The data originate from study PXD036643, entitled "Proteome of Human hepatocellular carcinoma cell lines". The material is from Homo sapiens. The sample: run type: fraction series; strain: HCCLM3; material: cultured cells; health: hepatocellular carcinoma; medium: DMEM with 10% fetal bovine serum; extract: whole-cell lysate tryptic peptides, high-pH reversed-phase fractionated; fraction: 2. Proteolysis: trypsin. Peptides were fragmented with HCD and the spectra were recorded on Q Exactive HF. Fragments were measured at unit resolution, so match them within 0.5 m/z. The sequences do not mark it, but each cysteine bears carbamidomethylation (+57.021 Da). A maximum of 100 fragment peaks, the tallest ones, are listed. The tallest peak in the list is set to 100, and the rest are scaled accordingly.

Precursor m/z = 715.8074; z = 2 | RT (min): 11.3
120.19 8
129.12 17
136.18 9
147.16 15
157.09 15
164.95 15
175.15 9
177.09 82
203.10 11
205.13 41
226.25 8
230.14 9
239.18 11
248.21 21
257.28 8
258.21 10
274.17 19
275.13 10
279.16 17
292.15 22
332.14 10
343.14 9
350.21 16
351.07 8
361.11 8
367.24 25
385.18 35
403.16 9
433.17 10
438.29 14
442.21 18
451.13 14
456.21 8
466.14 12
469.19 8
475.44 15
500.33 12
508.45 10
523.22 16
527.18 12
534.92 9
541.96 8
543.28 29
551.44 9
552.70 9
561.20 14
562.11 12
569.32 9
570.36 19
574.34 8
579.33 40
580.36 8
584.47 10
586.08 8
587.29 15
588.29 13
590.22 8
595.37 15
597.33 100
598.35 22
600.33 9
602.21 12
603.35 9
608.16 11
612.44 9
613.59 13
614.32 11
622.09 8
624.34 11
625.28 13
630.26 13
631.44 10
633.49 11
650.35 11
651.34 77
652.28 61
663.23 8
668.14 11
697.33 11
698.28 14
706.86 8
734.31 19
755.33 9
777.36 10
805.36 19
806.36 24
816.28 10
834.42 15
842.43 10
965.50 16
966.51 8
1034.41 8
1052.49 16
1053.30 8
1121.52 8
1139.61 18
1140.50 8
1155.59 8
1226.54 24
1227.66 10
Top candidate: GFSSSCAHPDHTK, confident, 99%
PTMs: only the fixed ones; Chemical formula: C59H87N19O21S; Bonds covered: 11 of 12; Measured neutral mass: 1429.600 Da; Order taken from the database: G1-F2
Fragment ions:
120.19  Imm-F
129.12  y1-H2O
147.16  y1
177.09  a2
205.13  b2
230.14  y2-H2O
248.21  y2
274.17  b3-H2O
292.15  b3
361.11  b4-H2O
367.24  y3-H2O
385.18  y3
438.29  a5
466.14  b5
500.33  y4
570.36  y10++
579.33  y5-H2O
597.33  y5
598.35  y5 13C
697.33  b7
706.86  precursor-H2O++
734.31  y6
805.36  y7
834.42  b8
965.50  y8
966.51  y8 13C
1034.41  y9-H2O
1052.49  y9
1053.30  y9 13C
1121.52  y10-H2O
1139.61  y10
1140.50  y10 13C
1226.54  y11
1227.66  y11 13C